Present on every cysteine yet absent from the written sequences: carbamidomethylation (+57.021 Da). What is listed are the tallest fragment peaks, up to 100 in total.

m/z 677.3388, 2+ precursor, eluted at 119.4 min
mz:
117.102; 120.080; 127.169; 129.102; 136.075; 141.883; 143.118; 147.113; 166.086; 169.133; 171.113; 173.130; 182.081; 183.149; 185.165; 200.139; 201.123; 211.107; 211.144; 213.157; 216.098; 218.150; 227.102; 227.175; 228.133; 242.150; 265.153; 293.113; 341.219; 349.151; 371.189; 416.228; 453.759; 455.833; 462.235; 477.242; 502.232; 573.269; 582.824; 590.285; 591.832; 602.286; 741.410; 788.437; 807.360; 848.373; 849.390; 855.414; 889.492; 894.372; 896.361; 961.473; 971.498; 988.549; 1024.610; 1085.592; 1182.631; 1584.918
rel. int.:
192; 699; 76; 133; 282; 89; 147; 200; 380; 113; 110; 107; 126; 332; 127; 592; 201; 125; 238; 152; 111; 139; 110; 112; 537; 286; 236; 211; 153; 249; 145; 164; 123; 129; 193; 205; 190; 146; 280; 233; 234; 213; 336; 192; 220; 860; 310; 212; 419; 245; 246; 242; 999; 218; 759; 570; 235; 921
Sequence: QGYIGAEELQVF
Assignment confidence: 99%
Molecular formula: C62H92N14O20; Calculated mass: 1352.6612 Da; Share of listed intensity explained: 27%; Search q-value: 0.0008; Order taken from the database: Q1-Y3, G5-A6
Ions assigned: [(120.080, "imm. F"), (136.075, "imm. Y"), (166.086, "y1+"), (242.150, "int IGA"), (265.153, "y2+"), (341.219, "int LQV"), (349.151, "b3+"), (371.189, "int ELQ"), (462.235, "b4+"), (502.232, "b5-NH3+"), (573.269, "b6-NH3+"), (590.285, "b6+"), (848.373, "b8+"), (961.473, "b9+")]

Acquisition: The origin of the sample is Staphylococcus aureus. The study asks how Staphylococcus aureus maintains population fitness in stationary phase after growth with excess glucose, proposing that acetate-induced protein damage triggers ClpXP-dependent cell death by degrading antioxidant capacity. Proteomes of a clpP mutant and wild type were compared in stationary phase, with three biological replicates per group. Digestion of the proteins employed trypsin. The spectra were recorded on Orbitrap Fusion Lumos.